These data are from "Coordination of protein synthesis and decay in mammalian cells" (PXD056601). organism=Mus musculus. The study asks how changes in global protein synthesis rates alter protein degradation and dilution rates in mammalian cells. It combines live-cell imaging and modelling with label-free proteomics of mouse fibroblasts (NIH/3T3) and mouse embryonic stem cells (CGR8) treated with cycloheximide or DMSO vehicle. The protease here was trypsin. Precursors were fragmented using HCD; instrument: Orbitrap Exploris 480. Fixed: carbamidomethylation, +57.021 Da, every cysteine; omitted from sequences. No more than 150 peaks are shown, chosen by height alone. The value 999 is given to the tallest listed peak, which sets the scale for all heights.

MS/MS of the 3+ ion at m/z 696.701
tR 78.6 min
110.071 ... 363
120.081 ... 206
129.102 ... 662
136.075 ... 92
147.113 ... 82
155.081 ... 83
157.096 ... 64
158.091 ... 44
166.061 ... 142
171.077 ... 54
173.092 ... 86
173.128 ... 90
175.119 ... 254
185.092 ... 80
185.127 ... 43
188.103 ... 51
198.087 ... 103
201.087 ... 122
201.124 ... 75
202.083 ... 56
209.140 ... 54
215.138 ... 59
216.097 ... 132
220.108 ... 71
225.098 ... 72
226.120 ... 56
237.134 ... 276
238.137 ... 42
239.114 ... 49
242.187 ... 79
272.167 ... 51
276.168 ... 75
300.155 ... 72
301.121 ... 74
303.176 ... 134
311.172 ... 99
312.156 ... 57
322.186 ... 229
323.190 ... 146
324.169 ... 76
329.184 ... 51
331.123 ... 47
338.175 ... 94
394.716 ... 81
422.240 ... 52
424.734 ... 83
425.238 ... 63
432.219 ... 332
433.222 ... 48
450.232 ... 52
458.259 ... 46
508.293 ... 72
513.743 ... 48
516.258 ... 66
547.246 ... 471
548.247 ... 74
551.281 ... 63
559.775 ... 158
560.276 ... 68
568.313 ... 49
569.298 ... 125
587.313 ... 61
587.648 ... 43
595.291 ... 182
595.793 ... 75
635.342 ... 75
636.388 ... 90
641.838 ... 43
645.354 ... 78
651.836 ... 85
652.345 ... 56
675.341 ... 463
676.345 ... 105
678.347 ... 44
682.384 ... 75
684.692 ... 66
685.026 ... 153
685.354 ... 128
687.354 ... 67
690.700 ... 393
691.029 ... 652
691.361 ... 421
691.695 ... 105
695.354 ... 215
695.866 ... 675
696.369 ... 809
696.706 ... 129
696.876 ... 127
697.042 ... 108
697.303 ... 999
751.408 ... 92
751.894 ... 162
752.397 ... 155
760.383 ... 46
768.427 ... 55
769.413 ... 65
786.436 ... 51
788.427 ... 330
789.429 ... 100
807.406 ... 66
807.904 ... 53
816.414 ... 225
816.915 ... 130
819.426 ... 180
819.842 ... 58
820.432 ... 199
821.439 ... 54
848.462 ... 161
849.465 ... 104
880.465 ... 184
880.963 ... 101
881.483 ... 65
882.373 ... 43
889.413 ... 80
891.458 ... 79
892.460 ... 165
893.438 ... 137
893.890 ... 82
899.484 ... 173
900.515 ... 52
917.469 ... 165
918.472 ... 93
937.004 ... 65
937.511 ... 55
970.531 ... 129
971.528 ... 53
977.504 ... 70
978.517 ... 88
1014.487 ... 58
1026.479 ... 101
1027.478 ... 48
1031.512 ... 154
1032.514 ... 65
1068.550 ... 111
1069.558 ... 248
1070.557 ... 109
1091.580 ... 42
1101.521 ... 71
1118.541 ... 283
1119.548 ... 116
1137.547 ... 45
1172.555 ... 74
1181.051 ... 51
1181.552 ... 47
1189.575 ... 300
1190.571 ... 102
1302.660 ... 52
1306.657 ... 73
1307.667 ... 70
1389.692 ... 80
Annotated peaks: 175.119 (y1), 303.176 (y3), 432.219 (y4), 547.246 (y5), 675.341 (y6), 338.175 (y6++), 788.427 (y7), 394.716 (y7++), 917.469 (y8), 1031.512 (y9), 516.258 (y9++), 1118.541 (y10), 559.775 (y10++), 1189.575 (y11), 595.291 (y11++), 1302.660 (y12), 651.836 (y12++), 1389.692 (y13), 751.894 (y14++), 816.414 (y15++), 880.465 (y16++), 587.313 (y16+++), 937.004 (y17++), 216.097 (b2), 329.184 (b3), 786.436 (b7), 158.091 (y1-NH3), 450.232 (y8-H2O++), 1014.487 (y9-NH3), 1101.521 (y10-NH3), 1172.555 (y11-NH3), 807.406 (y15-H2O++), 198.087 (b2-H2O), 311.172 (b3-H2O), 312.156 (b3-NH3), 568.313 (b5-H2O), 569.298 (b5-NH3), 768.427 (b7-H2O), 769.413 (b7-NH3), 641.838 (b12-H2O++), 820.432 (b15-NH3++), 188.103 (a2), 690.700 (parent-H2O+++), 691.029 (parent-NH3+++), 696.706 (parent+++), 173.128 (SL-CO internal), 185.127 (LA internal), 201.124 (SL internal), 202.083 (SN internal), 242.187 (LK internal), 331.123 (SNE internal), 458.259 (SLKE internal), 433.222 (y4 isotope), 548.247 (y5 isotope), 560.276 (y10++ isotope), 587.648 (y16+++ isotope), 595.793 (y11++ isotope), 676.345 (y6 isotope), 691.361 (parent-NH3+++ isotope), 691.695 (parent-NH3+++ 2nd isotope), 697.042 (parent+++ isotope), 752.397 (y14++ isotope), 789.429 (y7 isotope), 807.904 (y15-H2O++ isotope), 816.915 (y15++ isotope), 880.963 (y16++ isotope), 918.472 (y8 isotope), 937.511 (y17++ isotope), 1032.514 (y9 isotope), 1119.548 (y10 isotope), 1190.571 (y11 isotope)
Best match: QSLKELSLASNELKDEGAR
ID confidence: near certain
Mods: none
Elemental formula: C87H150N26O33
Calculated mass: 2087.0859 Da
Intensity explained: 48%
Neutral mass: 2087.081 Da
Order taken from the database: Q1-S2, G17-A18